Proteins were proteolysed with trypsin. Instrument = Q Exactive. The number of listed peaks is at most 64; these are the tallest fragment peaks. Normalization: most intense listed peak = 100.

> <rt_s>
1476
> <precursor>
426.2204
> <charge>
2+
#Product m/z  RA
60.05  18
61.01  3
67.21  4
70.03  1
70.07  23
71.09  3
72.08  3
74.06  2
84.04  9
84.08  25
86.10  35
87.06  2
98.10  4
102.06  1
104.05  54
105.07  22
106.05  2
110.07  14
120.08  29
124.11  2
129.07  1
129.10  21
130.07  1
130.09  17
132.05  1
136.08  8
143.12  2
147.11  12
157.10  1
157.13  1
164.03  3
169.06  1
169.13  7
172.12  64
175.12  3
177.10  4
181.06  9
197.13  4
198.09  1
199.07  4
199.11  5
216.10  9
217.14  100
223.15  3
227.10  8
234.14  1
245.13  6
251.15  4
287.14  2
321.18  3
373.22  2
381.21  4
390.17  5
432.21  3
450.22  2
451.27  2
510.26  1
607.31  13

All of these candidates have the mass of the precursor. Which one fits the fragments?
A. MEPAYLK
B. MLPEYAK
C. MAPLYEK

Choice B, MLPEYAK. b and y ions that find a matching peak: 1 for A, 5 for B and 1 for C.

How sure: 95%
Ion assignments:
P immonium 70.07
E-H2O immonium 84.04
K-NH3 immonium 84.08
L/I immonium 86.10
E immonium 102.06
M immonium 104.05
y1-H2O 129.10
y1-NH3 130.09
Y immonium 136.08
y1 147.11
int(PE-CO) 199.11
a2 217.14
int(PE) 227.10
b2 245.13
y3 381.21
int(PEY) 390.17
y4 510.26
y5 607.31